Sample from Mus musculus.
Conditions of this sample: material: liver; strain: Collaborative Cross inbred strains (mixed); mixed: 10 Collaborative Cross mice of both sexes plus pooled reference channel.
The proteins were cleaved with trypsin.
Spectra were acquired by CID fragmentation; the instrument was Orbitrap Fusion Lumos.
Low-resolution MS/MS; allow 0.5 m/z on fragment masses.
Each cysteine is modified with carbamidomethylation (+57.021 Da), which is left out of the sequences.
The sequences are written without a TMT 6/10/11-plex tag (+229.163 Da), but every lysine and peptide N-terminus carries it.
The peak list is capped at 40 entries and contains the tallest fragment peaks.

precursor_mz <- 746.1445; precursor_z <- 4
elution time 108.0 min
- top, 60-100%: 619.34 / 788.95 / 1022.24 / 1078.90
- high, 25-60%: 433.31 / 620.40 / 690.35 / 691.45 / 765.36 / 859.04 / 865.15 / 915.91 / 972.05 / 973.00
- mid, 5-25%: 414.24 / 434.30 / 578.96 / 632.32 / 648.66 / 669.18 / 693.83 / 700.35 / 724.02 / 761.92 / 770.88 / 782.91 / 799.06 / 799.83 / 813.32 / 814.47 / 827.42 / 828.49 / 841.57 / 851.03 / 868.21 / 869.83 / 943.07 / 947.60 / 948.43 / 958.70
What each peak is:
- y2 +GK, 433.31
- y3 +W, 619.34
- y4 +A, 690.35
- y5 +H, 827.42
- y5^2+, 414.24
- y12^2+, 770.88
- y13^2+ +G, 799.06
- y15^2+ +CH, 947.60
- y15^3+, 632.32
- b4, 700.35
- b5 +L, 813.32
- b9^2+, 693.83
- b11^2+ +GS, 765.36
- b14^2+ +ADN, 915.91
- b15^2+ +L, 972.05
- y2 isotope, 434.30
- y3 isotope, 620.40
- b5 isotope, 814.47
- y5 isotope, 828.49
Peptide call: MLPELFQCHGSADNLVLHAWGK [secure, 99%]
Precursor mass error: +1.1 ppm | Intensity explained: 43% | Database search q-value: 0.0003 | Protein match: Lysophospholipase-like protein 1 (Lyplal1, Q3UFF7) | Protein's organism: Mus musculus | Neutral mass: 2980.549 Da